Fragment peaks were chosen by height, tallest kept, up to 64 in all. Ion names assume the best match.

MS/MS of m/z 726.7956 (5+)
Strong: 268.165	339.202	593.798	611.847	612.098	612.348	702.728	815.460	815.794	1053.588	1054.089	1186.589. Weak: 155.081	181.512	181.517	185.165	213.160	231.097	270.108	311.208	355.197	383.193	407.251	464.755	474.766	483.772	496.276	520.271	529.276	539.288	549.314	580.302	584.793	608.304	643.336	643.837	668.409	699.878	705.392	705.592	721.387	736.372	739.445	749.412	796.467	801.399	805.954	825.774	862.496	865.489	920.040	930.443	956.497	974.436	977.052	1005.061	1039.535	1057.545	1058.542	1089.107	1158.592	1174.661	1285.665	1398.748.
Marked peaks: 549.314: y_4+ | 801.399: y_6+ | 930.443: y_7+ | 1058.542: y_8+ | 1285.665: y_10+ | 643.336: y_10++ | 1398.748: y_11+ | 699.878: y_11++ | 749.412: y_12++ | 805.954: y_13++ | 862.496: y_14++ | 1005.061: y_17++ | 1053.588: y_18++ | 702.728: y_18+++ | 1089.107: y_19++ | 815.460: y_22+++ | 213.160: b_2+ | 668.409: b_6+ | 739.445: b_7+ | 796.467: b_8+ | 956.497: b_9+ | 1057.545: b_10+ | 529.276: b_10++ | 1186.589: b_11+ | 593.798: b_11++ | 1039.535: b_10-H2O+ | 520.271: b_10-H2O++ | 584.793: b_11-H2O++ | 185.165: a_2+ | 1158.592: a_11+ | 155.081: internal-PG | 231.097: internal-TE | 268.165: internal-PGL | 270.108: internal-PGD | 339.202: internal-PGLA | 383.193: internal-PGDI | 496.276: internal-PGDII | 643.837: y_10++ 13C | 815.794: y_22+++ 13C | 1054.089: y_18++ 13C
Possible sequences:
#1 IVLRGEAGC[Carbamidomethyl]TEPGLAPGDIILVIVQKEHDVFQR - 98%
Calculated mass: 3628.9399 Da
Backbone bonds with an ion: 19 of 32

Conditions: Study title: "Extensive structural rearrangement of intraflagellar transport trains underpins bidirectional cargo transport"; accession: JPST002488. In terms of species, the sample is from Chlamydomonas reinhardtii. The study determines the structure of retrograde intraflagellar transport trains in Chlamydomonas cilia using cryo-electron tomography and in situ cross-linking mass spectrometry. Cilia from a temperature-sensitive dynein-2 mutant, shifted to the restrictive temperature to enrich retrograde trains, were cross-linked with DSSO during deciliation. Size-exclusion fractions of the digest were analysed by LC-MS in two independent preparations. Peptides were produced with trypsin as the protease. Instrument = Orbitrap Eclipse.